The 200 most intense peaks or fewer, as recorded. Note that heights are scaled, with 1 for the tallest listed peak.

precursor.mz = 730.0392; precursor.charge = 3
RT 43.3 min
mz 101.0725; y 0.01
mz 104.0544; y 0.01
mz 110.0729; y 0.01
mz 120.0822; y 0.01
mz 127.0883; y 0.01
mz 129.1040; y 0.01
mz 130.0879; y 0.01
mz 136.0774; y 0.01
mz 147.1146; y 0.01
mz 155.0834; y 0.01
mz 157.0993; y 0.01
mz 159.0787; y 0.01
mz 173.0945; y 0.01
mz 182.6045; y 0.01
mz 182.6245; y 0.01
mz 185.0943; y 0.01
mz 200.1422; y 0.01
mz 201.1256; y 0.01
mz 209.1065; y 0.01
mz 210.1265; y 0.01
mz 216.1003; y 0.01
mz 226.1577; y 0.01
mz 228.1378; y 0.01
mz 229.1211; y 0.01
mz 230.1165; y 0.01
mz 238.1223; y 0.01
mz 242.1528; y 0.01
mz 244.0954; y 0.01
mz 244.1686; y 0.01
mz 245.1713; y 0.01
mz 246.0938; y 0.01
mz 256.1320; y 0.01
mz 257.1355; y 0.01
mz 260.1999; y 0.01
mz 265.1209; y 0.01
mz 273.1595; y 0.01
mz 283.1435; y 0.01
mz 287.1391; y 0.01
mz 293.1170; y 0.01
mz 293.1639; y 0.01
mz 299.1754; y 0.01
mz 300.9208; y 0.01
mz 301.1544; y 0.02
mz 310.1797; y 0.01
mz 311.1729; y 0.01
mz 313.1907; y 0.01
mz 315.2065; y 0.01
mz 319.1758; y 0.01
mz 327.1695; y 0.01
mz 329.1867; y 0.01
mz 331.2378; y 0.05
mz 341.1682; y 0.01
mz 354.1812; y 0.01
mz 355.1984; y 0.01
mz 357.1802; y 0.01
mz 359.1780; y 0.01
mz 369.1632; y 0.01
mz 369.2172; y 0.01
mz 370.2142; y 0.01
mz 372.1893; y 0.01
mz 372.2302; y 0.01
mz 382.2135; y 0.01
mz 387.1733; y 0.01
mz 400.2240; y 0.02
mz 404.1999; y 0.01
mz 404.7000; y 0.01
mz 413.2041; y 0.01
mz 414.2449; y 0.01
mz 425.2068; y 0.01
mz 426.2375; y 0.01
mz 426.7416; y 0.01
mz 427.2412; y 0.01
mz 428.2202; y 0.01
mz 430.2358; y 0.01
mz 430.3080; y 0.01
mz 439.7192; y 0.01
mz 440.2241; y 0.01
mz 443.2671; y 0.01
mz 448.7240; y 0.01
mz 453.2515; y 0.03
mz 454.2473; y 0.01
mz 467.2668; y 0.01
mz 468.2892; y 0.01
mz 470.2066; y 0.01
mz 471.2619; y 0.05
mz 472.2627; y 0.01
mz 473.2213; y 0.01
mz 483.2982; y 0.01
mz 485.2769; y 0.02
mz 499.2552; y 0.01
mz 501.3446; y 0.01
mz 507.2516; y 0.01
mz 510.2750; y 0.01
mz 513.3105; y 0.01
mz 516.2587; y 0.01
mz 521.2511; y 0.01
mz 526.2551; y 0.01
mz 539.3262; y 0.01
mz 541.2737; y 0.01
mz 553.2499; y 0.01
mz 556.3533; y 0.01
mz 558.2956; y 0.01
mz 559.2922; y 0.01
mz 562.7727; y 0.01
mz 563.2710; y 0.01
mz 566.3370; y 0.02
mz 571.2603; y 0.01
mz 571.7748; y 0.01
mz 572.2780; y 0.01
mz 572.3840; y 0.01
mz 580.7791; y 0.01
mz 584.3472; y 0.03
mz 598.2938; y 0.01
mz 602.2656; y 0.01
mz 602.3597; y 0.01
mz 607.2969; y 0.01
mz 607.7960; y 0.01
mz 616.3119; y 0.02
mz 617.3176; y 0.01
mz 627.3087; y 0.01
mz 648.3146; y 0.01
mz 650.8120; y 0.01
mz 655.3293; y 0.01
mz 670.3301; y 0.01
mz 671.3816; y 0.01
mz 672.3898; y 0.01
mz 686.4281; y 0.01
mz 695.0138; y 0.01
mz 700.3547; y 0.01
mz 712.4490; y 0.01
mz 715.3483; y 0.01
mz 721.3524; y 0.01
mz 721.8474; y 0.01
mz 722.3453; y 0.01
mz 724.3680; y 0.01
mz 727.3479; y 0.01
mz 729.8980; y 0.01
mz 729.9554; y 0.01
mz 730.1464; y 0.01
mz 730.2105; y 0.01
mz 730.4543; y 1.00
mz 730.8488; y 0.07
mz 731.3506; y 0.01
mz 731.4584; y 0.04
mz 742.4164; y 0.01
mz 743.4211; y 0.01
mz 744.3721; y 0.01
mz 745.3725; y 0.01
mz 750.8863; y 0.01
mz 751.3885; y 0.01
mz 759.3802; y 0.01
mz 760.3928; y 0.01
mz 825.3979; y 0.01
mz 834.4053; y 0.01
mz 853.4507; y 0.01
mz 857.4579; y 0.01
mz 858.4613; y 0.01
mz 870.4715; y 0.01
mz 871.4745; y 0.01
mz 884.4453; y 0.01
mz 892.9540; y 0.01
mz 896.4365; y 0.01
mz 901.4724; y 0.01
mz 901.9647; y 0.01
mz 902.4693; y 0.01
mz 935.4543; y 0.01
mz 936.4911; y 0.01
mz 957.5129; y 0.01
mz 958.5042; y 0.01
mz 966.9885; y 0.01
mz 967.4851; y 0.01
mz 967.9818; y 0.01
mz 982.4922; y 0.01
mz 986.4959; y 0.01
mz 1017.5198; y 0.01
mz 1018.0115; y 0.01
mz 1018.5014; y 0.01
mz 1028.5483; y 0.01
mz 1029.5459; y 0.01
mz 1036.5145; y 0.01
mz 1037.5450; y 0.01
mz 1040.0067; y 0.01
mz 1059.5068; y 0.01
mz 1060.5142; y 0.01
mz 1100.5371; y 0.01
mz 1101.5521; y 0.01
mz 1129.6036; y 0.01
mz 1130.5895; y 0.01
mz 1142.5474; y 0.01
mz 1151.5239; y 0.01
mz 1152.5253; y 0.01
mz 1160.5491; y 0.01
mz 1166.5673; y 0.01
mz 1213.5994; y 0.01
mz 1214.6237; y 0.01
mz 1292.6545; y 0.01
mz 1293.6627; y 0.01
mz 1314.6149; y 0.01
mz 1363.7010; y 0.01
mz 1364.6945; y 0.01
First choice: [Delta:H(2)C(2)]-AGTMTTVHAYTASQALQDAPK
Confidence: highly likely, 85%
Theoretical neutral mass: 2187.0630 Da
Share of listed intensity explained: 14%
Order not shown by the fragments: A1-G2, T5-V7
Fragment ions: y1 = 147.1146, y2 = 244.1686, y3 = 315.2065, y4 = 430.2358, y5 = 558.2956, y6 = 671.3816, y7 = 742.4164, y8 = 870.4715, y9 = 957.5129, y10 = 1028.5483, y11 = 1129.6036, y12 = 1292.6545, y13 = 1363.7010, y14²⁺ = 750.8863, y17²⁺ = 901.4724, y18²⁺ = 966.9885, y19²⁺ = 1017.5198, b2 = 155.0834, b3 = 256.1320, b4 = 387.1733, b8 = 825.3979, b8²⁺ = 413.2041, b9 = 896.4365, b9²⁺ = 448.7240, b10 = 1059.5068, b11 = 1160.5491, b11²⁺ = 580.7791, y1-H2O = 129.1040, y1-NH3 = 130.0879, y2-H2O = 226.1577, y5-NH3 = 541.2737, y8-NH3 = 853.4507, y17-NH3²⁺ = 892.9540, b3-H2O = 238.1223, b4-H2O = 369.1632, b6-H2O = 571.2603, b7-H2O = 670.3301, b8-H2O²⁺ = 404.1999, b9-H2O²⁺ = 439.7192, b10-H2O²⁺ = 521.2511, b11-H2O = 1142.5474, b11-H2O²⁺ = 571.7748, b12-H2O²⁺ = 607.2969, b13-H2O²⁺ = 650.8120, a2 = 127.0883, a3 = 228.1378, a4 = 359.1780, parent-NH3³⁺ = 724.3680, ASQ internal = 287.1391, QAL internal = 313.1907, LQD internal = 357.1802, SQAL internal = 400.2240, ALQD internal = 428.2202, HAYT internal = 473.2213, imm(Q) = 101.0725, imm(M) = 104.0544, imm(H) = 110.0729, imm(Y) = 136.0774, y2 isotope = 245.1713, b3 isotope = 257.1355, b8-H2O²⁺ isotope = 404.7000, b9-H2O²⁺ isotope = 440.2241, b11-H2O²⁺ isotope = 572.2780, b12-H2O²⁺ isotope = 607.7960, y6 isotope = 672.3898, y7 isotope = 743.4211, y14²⁺ isotope = 751.3885, y8 isotope = 871.4745, y18²⁺ isotope = 967.4851, y18²⁺ 2nd isotope = 967.9818, y10 isotope = 1029.5459, b10 isotope = 1060.5142, y12 isotope = 1293.6627, y13 isotope = 1364.6945

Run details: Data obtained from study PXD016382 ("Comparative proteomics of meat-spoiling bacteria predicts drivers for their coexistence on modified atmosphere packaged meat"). Experimental condition: material: bacterial cells; medium: meat simulation medium; time: exponential growth phase. Proteins were cut into peptides with trypsin. Mass spectrometer: Q Exactive HF-X. Fragmentation method: HCD.